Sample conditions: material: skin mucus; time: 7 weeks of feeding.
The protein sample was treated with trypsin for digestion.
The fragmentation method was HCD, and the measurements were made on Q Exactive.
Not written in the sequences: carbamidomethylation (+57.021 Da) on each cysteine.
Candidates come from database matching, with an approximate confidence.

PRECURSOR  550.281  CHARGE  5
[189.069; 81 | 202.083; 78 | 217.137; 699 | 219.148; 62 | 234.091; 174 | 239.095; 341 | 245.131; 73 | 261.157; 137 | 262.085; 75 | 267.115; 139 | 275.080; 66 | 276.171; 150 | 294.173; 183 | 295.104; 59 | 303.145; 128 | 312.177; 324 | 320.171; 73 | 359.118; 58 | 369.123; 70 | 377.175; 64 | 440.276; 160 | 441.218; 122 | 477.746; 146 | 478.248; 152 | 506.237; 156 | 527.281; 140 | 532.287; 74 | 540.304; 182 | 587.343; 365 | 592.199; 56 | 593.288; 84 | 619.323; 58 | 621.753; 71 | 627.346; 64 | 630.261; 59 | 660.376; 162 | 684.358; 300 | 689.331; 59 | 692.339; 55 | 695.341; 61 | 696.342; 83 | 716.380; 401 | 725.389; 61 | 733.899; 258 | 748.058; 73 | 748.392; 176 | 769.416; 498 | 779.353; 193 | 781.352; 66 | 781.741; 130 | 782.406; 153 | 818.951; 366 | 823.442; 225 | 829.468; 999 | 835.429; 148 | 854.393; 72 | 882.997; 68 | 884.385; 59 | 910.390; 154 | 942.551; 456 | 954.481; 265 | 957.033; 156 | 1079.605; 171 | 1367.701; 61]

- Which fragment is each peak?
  {"312.177": "y2", "440.276": "y3", "587.343": "y4", "294.173": "y4^2+", "716.380": "y5", "829.468": "y6", "942.551": "y7", "1079.605": "y8", "540.304": "y8^2+", "627.346": "y10^2+", "1367.701": "y11", "684.358": "y11^2+", "733.899": "y12^2+", "769.416": "y13^2+", "818.951": "y14^2+", "882.997": "y15^2+", "748.058": "y19^3+", "781.741": "y20^3+", "245.131": "b2", "725.389": "y12-17^2+", "217.137": "a2", "202.083": "int. NS", "234.091": "int. CT-28", "262.085": "int. CT", "276.171": "int. FK", "748.392": "y19^3+ isotope"}

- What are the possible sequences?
  #1 IMCTNSEFKVAVNSSHILEFKHR: 99%

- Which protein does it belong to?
  Galectin (LEG3, B5X815), residues 223 to 245.

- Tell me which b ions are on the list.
  b2.

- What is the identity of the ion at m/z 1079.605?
  At m/z 1079.605 the ion is y8, which denotes the last 8 residues (HILEFKHR), charge 1+.

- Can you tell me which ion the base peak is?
  m/z 829.468 = y6; the last 6 residues (LEFKHR), charge 1+.